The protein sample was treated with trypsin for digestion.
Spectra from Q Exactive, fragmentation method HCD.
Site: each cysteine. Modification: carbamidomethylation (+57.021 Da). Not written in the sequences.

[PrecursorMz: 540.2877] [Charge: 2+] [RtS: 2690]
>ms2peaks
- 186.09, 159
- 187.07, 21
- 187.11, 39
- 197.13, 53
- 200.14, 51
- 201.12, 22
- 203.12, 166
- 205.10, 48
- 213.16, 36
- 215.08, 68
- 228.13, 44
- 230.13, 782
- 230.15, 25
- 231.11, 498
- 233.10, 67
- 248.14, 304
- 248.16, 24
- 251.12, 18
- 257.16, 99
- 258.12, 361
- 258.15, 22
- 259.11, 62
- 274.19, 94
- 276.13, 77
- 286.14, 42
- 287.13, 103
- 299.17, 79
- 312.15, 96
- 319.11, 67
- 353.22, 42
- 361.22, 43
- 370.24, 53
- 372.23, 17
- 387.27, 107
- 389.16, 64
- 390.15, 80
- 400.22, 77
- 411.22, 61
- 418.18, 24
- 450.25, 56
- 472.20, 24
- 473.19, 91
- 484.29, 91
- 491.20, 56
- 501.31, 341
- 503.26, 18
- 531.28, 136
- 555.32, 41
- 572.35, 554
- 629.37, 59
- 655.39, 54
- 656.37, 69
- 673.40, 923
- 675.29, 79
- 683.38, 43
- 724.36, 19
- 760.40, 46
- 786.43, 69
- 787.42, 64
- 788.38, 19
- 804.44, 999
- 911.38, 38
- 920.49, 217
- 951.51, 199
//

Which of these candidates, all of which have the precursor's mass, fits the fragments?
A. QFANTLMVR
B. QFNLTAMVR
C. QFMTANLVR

QFMTANLVR, listed as C. Matching the b and y ions to the spectrum gives 4 for A, 5 for B and 8 for C.

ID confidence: 99%
Explained peaks:
y7: 804.44
y6: 673.40
y5: 572.35
b2-H2O: 258.12
y4: 501.31
a2: 248.14
y8: 951.51
precursor-H2O^2: 531.28
y3: 387.27
internal-TAN: 287.13
y2-NH3: 257.16
y2: 274.19
y4-NH3: 484.29
b3-NH3: 390.15
b6-H2O: 675.29
internal-ANL: 299.17
internal-TANL: 400.22
b2: 276.13
y6-NH3: 656.37
y7-H2O: 786.43
internal-MT-H2O: 215.08
internal-MT: 233.10
b3-H2O: 389.16
b2-NH3: 259.11
b4-NH3: 491.20
y6-H2O: 655.39
y3-NH3: 370.24
internal-NL-CO: 200.14
internal-MT-CO: 205.10
internal-NL: 228.13
y5-NH3: 555.32
internal-LV: 213.16
internal-MTAN: 418.18
b7-H2O: 788.38